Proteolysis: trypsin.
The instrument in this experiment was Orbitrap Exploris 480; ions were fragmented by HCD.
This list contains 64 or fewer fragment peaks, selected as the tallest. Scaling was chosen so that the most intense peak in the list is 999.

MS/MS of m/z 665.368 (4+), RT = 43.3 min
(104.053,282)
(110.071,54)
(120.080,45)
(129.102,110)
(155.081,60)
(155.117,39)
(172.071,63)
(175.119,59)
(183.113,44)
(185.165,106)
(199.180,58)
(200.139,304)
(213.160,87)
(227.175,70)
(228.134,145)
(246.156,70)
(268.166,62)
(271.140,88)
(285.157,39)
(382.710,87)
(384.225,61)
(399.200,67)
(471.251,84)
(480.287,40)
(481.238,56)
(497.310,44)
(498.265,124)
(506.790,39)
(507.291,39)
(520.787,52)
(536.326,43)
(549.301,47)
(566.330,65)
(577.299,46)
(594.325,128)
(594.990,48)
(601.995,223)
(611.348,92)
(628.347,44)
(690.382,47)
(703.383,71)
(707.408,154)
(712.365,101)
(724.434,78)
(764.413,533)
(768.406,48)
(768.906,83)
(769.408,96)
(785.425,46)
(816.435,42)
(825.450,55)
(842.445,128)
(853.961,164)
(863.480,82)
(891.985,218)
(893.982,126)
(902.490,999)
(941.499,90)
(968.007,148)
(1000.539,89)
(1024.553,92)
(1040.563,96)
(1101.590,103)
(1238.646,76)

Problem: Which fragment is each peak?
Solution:
175.119 y1 +R
536.326 y4 +TFL
764.413 y6 +PM
382.710 y6^2+
863.480 y7 +V
1000.539 y8 +H
1101.590 y9 +T
1238.646 y10 +H
712.365 y12^2+ +NA
768.906 y13^2+ +I
825.450 y14^2+ +L
853.961 y15^2+ +G
902.490 y16^2+ +P
601.995 y16^3+
968.007 y17^2+ +M
1024.553 y18^2+ +L
228.134 b2 +NL
285.157 b3 +G
399.200 b4 +N
498.265 b5 +V
611.348 b6 +L
724.434 b7 +L
893.982 y16-NH3^2+
481.238 b5-NH3
594.325 b6-NH3
707.408 b7-NH3
200.139 a2
155.081 int. PG
172.071 int. GN
185.165 int. VL-CO
199.180 int. LL-CO
213.160 int. VL
227.175 int. LL
268.166 int. PGL
271.140 int. GNV
384.225 int. LGNV
566.330 int. PGLINA
104.053 imm(M)
110.071 imm(H)
120.080 imm(F)
769.408 y13^2+ isotope

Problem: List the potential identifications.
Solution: NLGNVLLMPGLINAHTHVPMTFLR
Estimated probability: 99%

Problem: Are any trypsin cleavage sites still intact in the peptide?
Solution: No site was missed.

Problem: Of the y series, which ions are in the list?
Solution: y1, y4, y6, y7, y8, y9, y10, y12, y13, y14, y15, y16, y17 and y18.

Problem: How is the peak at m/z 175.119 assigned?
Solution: m/z 175.119 corresponds to y1, i.e. the last residue (R), charge 1+.

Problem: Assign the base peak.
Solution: The peak at m/z 902.490 belongs to y16^2+, i.e. the last 16 residues (PGLINAHTHVPMTFLR), charge 2+.